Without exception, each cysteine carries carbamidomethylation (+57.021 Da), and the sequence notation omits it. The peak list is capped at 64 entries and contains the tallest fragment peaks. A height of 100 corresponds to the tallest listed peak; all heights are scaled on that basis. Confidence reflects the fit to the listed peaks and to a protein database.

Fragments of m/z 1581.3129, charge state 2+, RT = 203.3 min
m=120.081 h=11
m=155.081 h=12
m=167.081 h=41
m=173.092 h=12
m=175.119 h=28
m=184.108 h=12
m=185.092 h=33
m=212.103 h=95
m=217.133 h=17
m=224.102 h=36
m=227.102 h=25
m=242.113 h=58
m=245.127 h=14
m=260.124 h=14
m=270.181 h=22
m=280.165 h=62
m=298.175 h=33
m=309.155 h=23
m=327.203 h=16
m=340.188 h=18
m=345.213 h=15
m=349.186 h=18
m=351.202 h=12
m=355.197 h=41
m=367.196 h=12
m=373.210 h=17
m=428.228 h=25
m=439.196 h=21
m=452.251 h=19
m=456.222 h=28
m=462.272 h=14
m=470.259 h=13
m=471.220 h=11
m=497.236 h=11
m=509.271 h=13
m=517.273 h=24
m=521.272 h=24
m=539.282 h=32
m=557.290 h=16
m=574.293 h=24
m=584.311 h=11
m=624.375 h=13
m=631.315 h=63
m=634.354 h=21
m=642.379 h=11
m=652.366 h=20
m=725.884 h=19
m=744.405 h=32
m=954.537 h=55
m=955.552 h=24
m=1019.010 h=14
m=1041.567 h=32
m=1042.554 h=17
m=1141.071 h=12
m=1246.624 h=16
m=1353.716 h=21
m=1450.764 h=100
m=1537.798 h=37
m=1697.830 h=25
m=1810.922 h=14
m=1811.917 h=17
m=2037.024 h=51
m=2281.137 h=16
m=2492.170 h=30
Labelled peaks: y1 +R at 175.12; y5 at 517.27; y6 +G at 574.29; y7 +G at 631.32; y8 +L at 744.41; y10 +PI at 954.54; y11 +S at 1041.57; y14 +PSQ at 1353.72; y15 +P at 1450.76; y15++ at 725.88; y16 +S at 1537.80; y17 +C at 1697.83; y18 +L at 1810.92; y20 +PE at 2037.02; y20++ at 1019.01; y22 +PF at 2281.14; y22++ at 1141.07; y24++ +PN at 1246.62; b2 +AT at 173.09; b3 +S at 260.12; b4 +L at 373.21; b5 +P at 470.26; b6 +S at 557.29; b2-H2O at 155.08; b3-H2O at 242.11; b4-H2O at 355.20; b5-H2O at 452.25; b6-H2O at 539.28; b7-H2O at 652.37; a4 at 345.21; PS-H2O internal at 167.08; PN-CO internal at 184.11; PS internal at 185.09; PN internal at 212.10; PF-CO internal at 217.13; PE internal at 227.10; PF internal at 245.13; SLP-H2O internal at 280.17; SLP internal at 298.18; PNP internal at 309.16; PEL internal at 340.19; PNPF internal at 456.22; PFPE internal at 471.22; PPSQS internal at 497.24; PSIPN internal at 509.27; PFPEL internal at 584.31; imm F at 120.08; y18 13C at 1811.92
Possible peptides:
* ATSLPSIPNPFPELCSPPSQSPILGGPSSAR: 99%
Formula: C139H221N37O45S; Theoretical neutral mass: 3160.5863 Da; Protein match: Growth factor receptor-bound protein 7 (GRB7, Q14451); Location: 61-91; Organism: Homo sapiens; Measured neutral mass: 3160.611 Da

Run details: The sample under study is from Homo sapiens. Experimental condition: material: breast tumour tissue (FFPE) spiked with super-SILAC mix. The digesting enzyme was trypsin. Note that fragmentation was by HCD.